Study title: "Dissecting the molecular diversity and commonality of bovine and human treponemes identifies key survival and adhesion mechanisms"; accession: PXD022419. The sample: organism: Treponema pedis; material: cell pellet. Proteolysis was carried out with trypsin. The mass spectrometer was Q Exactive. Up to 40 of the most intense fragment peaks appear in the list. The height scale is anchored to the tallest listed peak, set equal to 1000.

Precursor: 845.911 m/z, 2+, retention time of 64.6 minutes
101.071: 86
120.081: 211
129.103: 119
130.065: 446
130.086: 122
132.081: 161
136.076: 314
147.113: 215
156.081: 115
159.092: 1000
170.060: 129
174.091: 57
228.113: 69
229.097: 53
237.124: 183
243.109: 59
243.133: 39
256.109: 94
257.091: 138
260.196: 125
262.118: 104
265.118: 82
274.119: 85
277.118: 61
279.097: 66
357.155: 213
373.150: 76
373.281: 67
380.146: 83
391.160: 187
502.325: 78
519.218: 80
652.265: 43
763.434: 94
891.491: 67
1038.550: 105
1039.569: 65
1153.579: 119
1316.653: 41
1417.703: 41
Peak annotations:
147.11  y1
260.20  y2
373.28  y3
502.33  y4
763.43  y6
891.49  y7
1038.55  y8
1153.58  y9
1316.65  y10
1417.70  y11
274.12  b2
129.10  y1-H2O
130.09  y1-NH3
256.11  b2-H2O
357.16  b3-H2O
237.12  internal-TY-CO
243.11  internal-QN
243.13  internal-EI
262.12  internal-NF
265.12  internal-TY
277.12  internal-FE
279.10  internal-YD
380.15  internal-TYD
391.16  internal-DFQ
519.22  internal-QNFE
101.07  imm. Q
120.08  imm. F
136.08  imm. Y
159.09  imm. W
Top candidate: WSTYDFQNFEIIK
Est. probability: 99%
PTMs: none
Molecular formula: C81H111N17O23
Bond coverage: 10 of 12
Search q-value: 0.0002
Residues whose order the peaks leave open: W1-S2, N8-F9